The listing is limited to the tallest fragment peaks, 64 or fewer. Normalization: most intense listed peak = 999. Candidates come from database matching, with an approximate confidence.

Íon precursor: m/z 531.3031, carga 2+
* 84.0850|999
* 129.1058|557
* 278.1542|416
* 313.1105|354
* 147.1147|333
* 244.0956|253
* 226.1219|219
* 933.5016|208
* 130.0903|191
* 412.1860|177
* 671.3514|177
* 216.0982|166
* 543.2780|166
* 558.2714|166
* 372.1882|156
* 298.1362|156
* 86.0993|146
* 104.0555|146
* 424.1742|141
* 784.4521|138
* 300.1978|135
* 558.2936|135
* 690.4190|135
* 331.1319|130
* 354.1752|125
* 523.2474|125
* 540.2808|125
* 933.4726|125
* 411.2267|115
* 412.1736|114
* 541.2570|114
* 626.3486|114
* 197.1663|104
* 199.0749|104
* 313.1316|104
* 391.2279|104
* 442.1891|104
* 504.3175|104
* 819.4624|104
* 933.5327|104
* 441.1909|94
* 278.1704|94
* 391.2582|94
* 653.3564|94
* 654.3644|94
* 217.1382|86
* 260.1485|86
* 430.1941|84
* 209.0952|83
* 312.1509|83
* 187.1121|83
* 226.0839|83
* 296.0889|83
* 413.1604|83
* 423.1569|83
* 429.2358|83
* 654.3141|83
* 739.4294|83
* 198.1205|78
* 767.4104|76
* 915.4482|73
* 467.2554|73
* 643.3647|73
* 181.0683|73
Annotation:
- L/I immonium, 86.0993
- M immonium, 104.0555
- y1, 147.1147
- b2-NH3, 226.1219
- y2, 278.1542
- b3-H2O, 354.1752
- b3, 372.1882
- int. ESVL, 429.2358
- int. NESV, 430.1941
- b4-NH3, 442.1891
- y8^2, 467.2554
- y4, 504.3175
- b5-H2O, 540.2808
- b5-NH3, 541.2570
- b5, 558.2936
- b6-H2O, 653.3564
- y6, 690.4190
- b7, 784.4521
- y7, 819.4624
- y8, 933.5016
Suggested sequence: KNESVLLMK [confident, 99%]
PTMs: none
Molecular formula: C46H84N12O14S
Precursor mass error: -3.2 ppm
Bond coverage: 6 of 8
Protein: Large ribosomal subunit assembly factor BipA (bipA, O25225)
Position in protein: 232-240
Precursor neutral mass: 1060.592 Da
Residues the ladder does not order: S4-V5

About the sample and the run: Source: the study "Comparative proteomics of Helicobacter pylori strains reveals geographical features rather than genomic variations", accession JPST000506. Recorded for this sample: organism: Helicobacter pylori. Proteins were proteolysed with trypsin.